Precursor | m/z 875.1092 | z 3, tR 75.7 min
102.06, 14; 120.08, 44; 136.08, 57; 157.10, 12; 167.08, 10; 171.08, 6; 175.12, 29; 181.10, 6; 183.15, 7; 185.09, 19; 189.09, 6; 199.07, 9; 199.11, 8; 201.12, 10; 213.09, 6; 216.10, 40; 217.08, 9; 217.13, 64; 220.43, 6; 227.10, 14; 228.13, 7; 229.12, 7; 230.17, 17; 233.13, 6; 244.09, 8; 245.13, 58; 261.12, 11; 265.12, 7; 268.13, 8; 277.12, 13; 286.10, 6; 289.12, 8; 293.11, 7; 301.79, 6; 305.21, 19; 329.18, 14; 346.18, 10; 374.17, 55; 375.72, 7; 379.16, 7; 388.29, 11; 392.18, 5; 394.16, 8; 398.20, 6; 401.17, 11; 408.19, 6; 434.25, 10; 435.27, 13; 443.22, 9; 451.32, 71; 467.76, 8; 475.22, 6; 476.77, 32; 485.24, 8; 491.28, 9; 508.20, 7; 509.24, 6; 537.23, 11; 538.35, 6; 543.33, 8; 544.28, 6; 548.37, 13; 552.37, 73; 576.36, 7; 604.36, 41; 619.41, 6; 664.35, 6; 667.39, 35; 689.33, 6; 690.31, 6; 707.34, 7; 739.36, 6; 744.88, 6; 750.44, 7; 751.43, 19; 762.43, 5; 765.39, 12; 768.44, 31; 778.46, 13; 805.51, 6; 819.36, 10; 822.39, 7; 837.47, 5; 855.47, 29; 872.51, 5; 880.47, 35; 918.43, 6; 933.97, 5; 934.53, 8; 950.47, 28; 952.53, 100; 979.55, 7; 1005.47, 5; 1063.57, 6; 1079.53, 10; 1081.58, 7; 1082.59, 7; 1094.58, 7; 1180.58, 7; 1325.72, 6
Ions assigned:
451.32	y1
552.37	y2
667.39	y3
768.44	y4
855.47	y5
952.53	y6
476.77	y6^2
1081.58	y7
744.88	y10^2
216.10	b2
329.18	b3
443.22	b4
544.28	b5
707.34	b6
750.44	y4-H2O
375.72	y4-H2O^2
837.47	y5-H2O
467.76	y6-H2O^2
199.07	b2-NH3
689.33	b6-H2O
690.31	b6-NH3
819.36	b7-NH3
157.10	int(PS-CO)
167.08	int(PS-H2O)
171.08	int(ST-H2O)
185.09	int(PS)
189.09	int(ST)
199.11	int(EP-CO)
201.12	int(SI)
217.08	int(TD)
217.13	int(PF-CO)
227.10	int(EP)
228.13	int(NL)
229.12	int(EV)
233.13	int(YP-CO)
245.13	int(PF)
261.12	int(YP)
265.12	int(TY)
277.12	int(FE)
293.11	int(YE)
374.17	int(PFE)
379.16	int(NTY)
392.18	int(YEV)
394.16	int(TYE)
401.17	int(PSTD)
408.19	int(YPF)
508.20	int(NTYE)
537.23	int(YPFE)
102.06	immonium E
120.08	immonium F
136.08	immonium Y
305.21	tag ion
1082.59	y7 13C
Plausible peptides: {"TNLNTYEVSIYPFEPSTDTK(tmtpro)": "99%"}
Mods: a TMTpro tag on K20
Formula: C112[13C]7H180N24[15N]2O40
Protein match: Jacalin-related lectin 34 (JAL34, O04310)
Species: Arabidopsis thaliana
Precursor neutral mass: 2622.306 Da
Order not fixed by the main ion series: T1-N2, E7-I10, Y11-F13

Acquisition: The sample was prepared from Arabidopsis thaliana. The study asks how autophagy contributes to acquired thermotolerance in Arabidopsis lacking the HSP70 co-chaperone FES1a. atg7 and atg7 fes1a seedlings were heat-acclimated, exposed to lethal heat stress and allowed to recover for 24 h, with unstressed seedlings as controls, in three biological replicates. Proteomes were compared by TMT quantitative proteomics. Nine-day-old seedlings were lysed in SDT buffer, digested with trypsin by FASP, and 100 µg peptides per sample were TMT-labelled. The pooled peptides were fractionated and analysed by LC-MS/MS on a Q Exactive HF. Sample details: material: seedlings; medium: MS solid medium. For digestion, trypsin was used. Instrument: Q Exactive HF; fragmentation: HCD.